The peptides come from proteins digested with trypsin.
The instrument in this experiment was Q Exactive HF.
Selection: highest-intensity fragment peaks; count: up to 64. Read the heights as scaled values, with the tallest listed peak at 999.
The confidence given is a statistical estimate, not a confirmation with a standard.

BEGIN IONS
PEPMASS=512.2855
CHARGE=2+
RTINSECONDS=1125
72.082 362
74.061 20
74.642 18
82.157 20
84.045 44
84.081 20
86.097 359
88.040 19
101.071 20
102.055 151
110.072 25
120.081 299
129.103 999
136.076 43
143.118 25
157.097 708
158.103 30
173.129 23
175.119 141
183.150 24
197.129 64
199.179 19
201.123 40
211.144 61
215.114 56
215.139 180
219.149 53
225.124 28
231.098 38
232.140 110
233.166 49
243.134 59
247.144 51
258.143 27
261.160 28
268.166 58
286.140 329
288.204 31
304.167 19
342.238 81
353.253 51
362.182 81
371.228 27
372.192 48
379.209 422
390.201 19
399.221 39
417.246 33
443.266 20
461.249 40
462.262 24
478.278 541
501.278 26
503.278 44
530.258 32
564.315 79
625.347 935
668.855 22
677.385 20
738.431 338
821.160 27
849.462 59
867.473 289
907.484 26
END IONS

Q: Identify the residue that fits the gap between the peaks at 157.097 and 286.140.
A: Spacing 129.043 -> glutamate (E), residue mass 129.043.

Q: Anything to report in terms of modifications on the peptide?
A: No, nothing to report.

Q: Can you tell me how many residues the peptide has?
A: Its length is 9 residues.

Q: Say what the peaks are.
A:
* 175.119 = y1 +R
* 232.140 = y2 +G
* 379.209 = y3 +F
* 478.278 = y4 +V
* 625.347 = y5 +F
* 738.431 = y6 +L
* 867.473 = y7 +E
* 157.097 = b2 +GV
* 286.140 = b3 +E
* 399.221 = b4 +L
* 215.114 = y2-NH3
* 362.182 = y3-NH3
* 461.249 = y4-NH3
* 129.103 = a2
* 258.143 = a3
* 371.228 = a4
* 503.278 = precursor-H2O++
* 215.139 = EL-CO internal
* 219.149 = FV-CO internal
* 225.124 = EL-H2O internal
* 233.166 = LF-CO internal
* 243.134 = EL internal
* 247.144 = FV internal
* 261.160 = LF internal
* 304.167 = VFG internal
* 372.192 = ELF-H2O internal
* 390.201 = ELF internal
* 72.082 = V immonium
* 84.045 = E-H2O immonium
* 86.097 = L/I immonium
* 102.055 = E immonium
* 120.081 = F immonium
* 158.103 = b2 iso1

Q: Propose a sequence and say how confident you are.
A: GVELFVFGR
Match confidence: high

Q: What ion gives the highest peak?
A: The peak at m/z 129.103 is a2: the first 2 residues (GV), charge 1+, minus CO.

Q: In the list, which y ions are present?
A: y1, y2, y3, y4, y5, y6 and y7.

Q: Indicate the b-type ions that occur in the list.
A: b2, b3 and b4.

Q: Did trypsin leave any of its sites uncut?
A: It has none.